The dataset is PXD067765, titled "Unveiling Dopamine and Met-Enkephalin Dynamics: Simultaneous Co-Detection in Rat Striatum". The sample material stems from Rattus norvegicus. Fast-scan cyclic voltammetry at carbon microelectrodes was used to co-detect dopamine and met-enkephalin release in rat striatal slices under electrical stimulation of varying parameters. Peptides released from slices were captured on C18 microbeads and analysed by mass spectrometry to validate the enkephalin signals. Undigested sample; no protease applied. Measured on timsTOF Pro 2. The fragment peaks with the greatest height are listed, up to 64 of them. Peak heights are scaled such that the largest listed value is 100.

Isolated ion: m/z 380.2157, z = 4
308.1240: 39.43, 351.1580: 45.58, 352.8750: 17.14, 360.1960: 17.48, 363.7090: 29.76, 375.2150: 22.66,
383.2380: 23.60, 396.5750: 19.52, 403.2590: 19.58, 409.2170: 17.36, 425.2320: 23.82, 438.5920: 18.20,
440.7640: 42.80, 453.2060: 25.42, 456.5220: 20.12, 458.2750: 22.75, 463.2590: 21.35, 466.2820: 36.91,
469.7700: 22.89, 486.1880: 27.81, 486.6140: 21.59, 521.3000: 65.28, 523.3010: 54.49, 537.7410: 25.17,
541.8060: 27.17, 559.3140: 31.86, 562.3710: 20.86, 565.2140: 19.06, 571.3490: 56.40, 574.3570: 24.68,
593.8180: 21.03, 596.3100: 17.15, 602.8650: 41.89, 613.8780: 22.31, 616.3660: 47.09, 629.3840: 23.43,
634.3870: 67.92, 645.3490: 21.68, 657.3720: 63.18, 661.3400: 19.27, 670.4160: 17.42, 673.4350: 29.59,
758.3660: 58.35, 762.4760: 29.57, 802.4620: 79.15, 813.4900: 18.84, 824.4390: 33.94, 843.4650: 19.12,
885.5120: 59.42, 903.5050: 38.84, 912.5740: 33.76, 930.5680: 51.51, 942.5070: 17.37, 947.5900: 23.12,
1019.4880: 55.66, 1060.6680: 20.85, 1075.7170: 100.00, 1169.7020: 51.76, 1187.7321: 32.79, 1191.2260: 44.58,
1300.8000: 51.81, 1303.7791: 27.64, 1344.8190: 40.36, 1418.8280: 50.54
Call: [Acetyl]-GDVEKGKKIFVQK
Probability correct: 0.90
Chemical formula: C69H116N18O20
Matched intensity: 16%
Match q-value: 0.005
Residues the ladder does not order: E4-K5, G6-K7, F10-K13
Explained peaks:
* 521.3000 = y4
* 602.8650 = y10^2
* 634.3870 = y5
* 762.4760 = y6
* 930.5680 = y8-NH3
* 947.5900 = y8
* 1303.7791 = y11
* 1418.8280 = y12